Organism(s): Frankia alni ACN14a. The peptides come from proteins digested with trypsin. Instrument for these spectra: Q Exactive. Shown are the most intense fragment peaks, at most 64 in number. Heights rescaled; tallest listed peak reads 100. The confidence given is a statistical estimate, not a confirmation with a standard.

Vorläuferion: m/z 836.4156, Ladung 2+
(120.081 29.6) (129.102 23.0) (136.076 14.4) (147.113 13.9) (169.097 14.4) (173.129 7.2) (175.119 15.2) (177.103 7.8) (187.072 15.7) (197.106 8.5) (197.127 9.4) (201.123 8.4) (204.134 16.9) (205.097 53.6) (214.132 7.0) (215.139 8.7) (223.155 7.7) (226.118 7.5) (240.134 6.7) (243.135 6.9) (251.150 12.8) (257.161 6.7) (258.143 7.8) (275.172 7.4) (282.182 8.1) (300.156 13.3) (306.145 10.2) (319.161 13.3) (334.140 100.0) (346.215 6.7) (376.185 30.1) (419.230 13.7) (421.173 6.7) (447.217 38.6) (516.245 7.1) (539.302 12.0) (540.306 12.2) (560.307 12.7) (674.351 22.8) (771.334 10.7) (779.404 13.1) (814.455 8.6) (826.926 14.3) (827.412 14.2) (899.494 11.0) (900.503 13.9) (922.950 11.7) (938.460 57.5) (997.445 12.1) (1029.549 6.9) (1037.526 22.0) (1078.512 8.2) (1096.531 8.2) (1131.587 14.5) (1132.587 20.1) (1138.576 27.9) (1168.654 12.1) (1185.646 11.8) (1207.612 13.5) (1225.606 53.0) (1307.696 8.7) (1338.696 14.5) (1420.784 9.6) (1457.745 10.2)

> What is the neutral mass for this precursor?
A neutral mass of 1670.817 Da follows from (m/z − 1.00728) × 2.

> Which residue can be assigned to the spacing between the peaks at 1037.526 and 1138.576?
A residue mass of 101.048, that of threonine (T), matches the observed gap of 101.050.

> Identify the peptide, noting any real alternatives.
FGEISTVTYNLAGN(+0.98)GK
Probability: 99%
Also possible: none found

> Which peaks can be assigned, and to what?
m/z 334.140: b_3
m/z 938.460: y_9
m/z 205.097: b_2
m/z 1225.606: b_11
m/z 376.185: y_4
m/z 120.081: imm(F)
m/z 1138.576: y_11
m/z 129.102: y_1-H2O
m/z 674.351: y_7
m/z 1037.526: y_10
m/z 204.134: y_2
m/z 187.072: internal-GE
m/z 1338.696: y_13
m/z 136.076: imm(Y)
m/z 827.412: parent-H2O(2+)
m/z 147.113: y_1
m/z 1207.612: b_11-H2O
m/z 300.156: internal-GEI
m/z 319.161: y_3
m/z 560.307: y_6
m/z 306.145: a_3
m/z 215.139: internal-EI-CO
m/z 201.123: internal-IS
m/z 177.103: a_2
m/z 173.129: internal-IS-CO
m/z 516.245: b_5-H2O
m/z 243.135: internal-EI